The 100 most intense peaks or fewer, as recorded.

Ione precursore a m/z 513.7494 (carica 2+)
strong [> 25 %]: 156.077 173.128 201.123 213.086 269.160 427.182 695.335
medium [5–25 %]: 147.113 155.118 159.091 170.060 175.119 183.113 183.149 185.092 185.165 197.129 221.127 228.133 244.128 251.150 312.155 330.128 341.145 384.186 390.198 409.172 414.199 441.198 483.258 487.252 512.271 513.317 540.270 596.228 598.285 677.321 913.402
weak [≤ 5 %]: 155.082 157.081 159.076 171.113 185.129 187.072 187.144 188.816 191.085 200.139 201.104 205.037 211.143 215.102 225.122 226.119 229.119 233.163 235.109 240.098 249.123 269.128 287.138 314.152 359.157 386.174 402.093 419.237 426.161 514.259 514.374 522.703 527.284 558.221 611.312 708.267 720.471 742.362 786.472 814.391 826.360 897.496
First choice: ISMPDVDLH
Match confidence: 99%
Modified residues: none
Formula: C44H71N11O15S
Calculated mass: 1025.4852 Da
Precursor error: -0.9 ppm
Intensity explained: 60%
Bond coverage: 8 of 8
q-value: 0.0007
Protein: Neuroblast differentiation-associated protein AHNAK (AHNAK, Q09666)
Taxon: Homo sapiens
Peptide ends: one end was not made by the enzyme
Order not fixed by the main ion series: none
Ion assignments:
y1	156.077
y1 13C	157.081
a2	173.128
b2-H2O	183.113
internal PD-CO	185.092
b2	201.123
internal PD	213.086
internal DV	215.102
internal DL	229.119
y2-H2O	251.150
y2	269.160
internal PDV	312.155
b3-H2O	314.152
internal DVD	330.128
y3	384.186
internal PDVD	427.182
y4	483.258
y5	598.285
y6-H2O	677.321
y6	695.335
y8	913.402

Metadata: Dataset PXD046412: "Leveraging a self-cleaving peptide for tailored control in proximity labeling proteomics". The sample was sourced from Homo sapiens. Experimental condition: material: cells; extract: streptavidin pull-down of biotinylated proteins. Enzymatic digestion was performed using trypsin. The peptides were measured on Q Exactive HF. Where isotope peaks gave a fragment's charge, it was converted to its singly charged m/z.